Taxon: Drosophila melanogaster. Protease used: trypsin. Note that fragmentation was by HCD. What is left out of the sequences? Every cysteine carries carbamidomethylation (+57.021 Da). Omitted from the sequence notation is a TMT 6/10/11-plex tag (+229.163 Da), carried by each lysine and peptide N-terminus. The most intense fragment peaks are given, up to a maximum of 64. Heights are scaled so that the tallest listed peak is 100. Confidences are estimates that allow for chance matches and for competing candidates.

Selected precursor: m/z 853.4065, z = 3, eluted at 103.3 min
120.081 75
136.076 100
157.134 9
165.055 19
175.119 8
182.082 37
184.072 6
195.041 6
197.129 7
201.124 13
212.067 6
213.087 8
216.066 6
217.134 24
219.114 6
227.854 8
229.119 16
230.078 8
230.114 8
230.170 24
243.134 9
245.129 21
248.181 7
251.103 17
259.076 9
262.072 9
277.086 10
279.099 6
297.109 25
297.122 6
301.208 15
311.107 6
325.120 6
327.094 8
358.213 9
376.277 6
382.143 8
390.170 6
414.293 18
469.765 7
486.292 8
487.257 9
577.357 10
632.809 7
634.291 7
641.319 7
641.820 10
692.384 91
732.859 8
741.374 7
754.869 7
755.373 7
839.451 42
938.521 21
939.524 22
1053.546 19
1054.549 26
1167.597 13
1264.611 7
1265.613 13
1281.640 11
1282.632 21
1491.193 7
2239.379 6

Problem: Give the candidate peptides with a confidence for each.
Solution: ALYDFVDNNPFIEM(+15.99)YAIDY (fairly confident, 85%); else ALYDFVDNNP(+15.99)FIEMYAIDY (doubtful, 10%)

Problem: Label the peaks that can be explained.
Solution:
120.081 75 imm. F
136.076 100 imm. Y
157.134 9 none
165.055 19 none
175.119 8 none
182.082 37 y1
184.072 6 none
195.041 6 none
197.129 7 none
201.124 13 ID-CO internal
212.067 6 none
213.087 8 none
216.066 6 none
217.134 24 PF-CO internal
219.114 6 none
227.854 8 none
229.119 16 ID internal
230.078 8 DN internal
230.114 8 none
230.170 24 whole tag
243.134 9 IE internal
245.129 21 PF internal
248.181 7 none
251.103 17 none
259.076 9 EM(+15.99)-H2O internal
262.072 9 none
277.086 10 EM(+15.99) internal
279.099 6 y2-H2O
297.109 25 y2
297.122 6 none
301.208 15 b1
311.107 6 M(+15.99)Y internal
325.120 6 none
327.094 8 none
358.213 9 PFI internal
376.277 6 none
382.143 8 M(+15.99)YA internal
390.170 6 IEM(+15.99) internal
414.293 18 b2
469.765 7 none
486.292 8 none
487.257 9 PFIE internal
577.357 10 b3
632.809 7 none
634.291 7 PFIEM(+15.99) internal
641.319 7 none
641.820 10 none
692.384 91 b4
732.859 8 none
741.374 7 none
754.869 7 none
755.373 7 none
839.451 42 b5
938.521 21 b6
939.524 22 b6 M+1
1053.546 19 b7
1054.549 26 none
1167.597 13 b8
1264.611 7 b9-NH3
1265.613 13 none
1281.640 11 b9
1282.632 21 none
1491.193 7 none
2239.379 6 none

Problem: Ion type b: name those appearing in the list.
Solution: b1, b2, b3, b4, b5, b6, b7, b8 and b9.

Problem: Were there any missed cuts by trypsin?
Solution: Zero.

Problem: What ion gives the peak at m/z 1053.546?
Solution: m/z 1053.546 corresponds to b7, i.e. the first 7 residues (ALYDFVD), charge 1+.